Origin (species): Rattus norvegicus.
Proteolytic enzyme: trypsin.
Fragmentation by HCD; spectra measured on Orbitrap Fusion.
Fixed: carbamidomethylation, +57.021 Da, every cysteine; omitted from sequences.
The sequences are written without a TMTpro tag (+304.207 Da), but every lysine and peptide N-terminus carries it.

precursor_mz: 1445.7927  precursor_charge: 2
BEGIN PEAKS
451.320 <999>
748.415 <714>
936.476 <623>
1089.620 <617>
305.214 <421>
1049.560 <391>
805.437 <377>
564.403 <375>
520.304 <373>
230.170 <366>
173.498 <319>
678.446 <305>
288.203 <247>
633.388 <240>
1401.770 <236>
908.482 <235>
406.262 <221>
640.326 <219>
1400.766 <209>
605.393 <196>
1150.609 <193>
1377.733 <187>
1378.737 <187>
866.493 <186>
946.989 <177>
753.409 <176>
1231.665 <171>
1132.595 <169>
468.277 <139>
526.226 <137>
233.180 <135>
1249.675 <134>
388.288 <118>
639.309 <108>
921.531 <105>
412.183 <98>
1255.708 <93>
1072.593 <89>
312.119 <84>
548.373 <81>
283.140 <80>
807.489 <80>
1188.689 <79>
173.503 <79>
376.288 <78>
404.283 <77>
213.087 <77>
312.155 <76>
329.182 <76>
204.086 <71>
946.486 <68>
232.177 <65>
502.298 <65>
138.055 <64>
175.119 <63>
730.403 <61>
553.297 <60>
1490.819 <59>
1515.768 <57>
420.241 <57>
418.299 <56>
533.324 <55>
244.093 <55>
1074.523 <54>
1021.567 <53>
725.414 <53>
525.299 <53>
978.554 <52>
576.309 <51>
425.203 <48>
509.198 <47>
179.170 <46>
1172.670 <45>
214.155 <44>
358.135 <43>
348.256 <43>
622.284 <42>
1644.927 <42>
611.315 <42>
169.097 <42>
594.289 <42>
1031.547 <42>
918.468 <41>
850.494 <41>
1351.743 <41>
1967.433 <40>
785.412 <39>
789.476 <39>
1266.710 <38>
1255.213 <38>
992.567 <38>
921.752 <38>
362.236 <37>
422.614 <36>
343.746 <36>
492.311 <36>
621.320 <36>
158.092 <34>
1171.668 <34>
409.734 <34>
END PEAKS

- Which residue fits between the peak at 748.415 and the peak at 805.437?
  The gap is 57.022, which matches glycine (G), residue mass 57.021.

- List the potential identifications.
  {"TNLDGMITVQLPDVPANENIK": "almost certain, 99%"}

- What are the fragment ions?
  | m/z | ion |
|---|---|
| 169.097 | int PA |
| 213.087 | int PD |
| 244.093 | int NE |
| 283.140 | int PAN |
| 305.214 | intact tag |
| 312.155 | int PDV |
| 329.182 | int TVQ |
| 358.135 | int NEN |
| 406.262 | b(1) |
| 412.183 | int PANE |
| 451.320 | y(1) |
| 492.311 | a(2) |
| 502.298 | b(2)-H2O |
| 520.304 | b(2) |
| 526.226 | int PANEN |
| 564.403 | y(2) |
| 594.289 | int PDVPAN |
| 605.393 | a(3) |
| 633.388 | b(3) |
| 639.309 | int PANENI |
| 678.446 | y(3) |
| 730.403 | b(4)-H2O |
| 748.415 | b(4) |
| 789.476 | y(4)-H2O |
| 805.437 | b(5) |
| 807.489 | y(4) |
| 908.482 | a(6) |
| 918.468 | b(6)-H2O |
| 921.531 | y(5) |
| 936.476 | b(6) |
| 992.567 | y(6) |
| 1021.567 | a(7) |
| 1031.547 | b(7)-H2O |
| 1049.560 | b(7) |
| 1072.593 | y(7)-NH3 |
| 1089.620 | y(7) |
| 1132.595 | b(8)-H2O |
| 1150.609 | b(8) |
| 1171.668 | y(8)-NH3 |
| 1172.670 | y(8)-NH3 iso1 |
| 1188.689 | y(8) |
| 1231.665 | b(9)-H2O |
| 1249.675 | b(9) |
| 1377.733 | b(10) |
| 1378.737 | b(10) iso1 |
| 1400.766 | y(10) |
| 1401.770 | y(10) iso1 |
| 1490.819 | b(11) |

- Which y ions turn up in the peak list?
  y1, y2, y3, y4, y5, y6, y7, y8 and y10.

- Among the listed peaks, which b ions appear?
  b1, b2, b3, b4, b5, b6, b7, b8, b9, b10 and b11.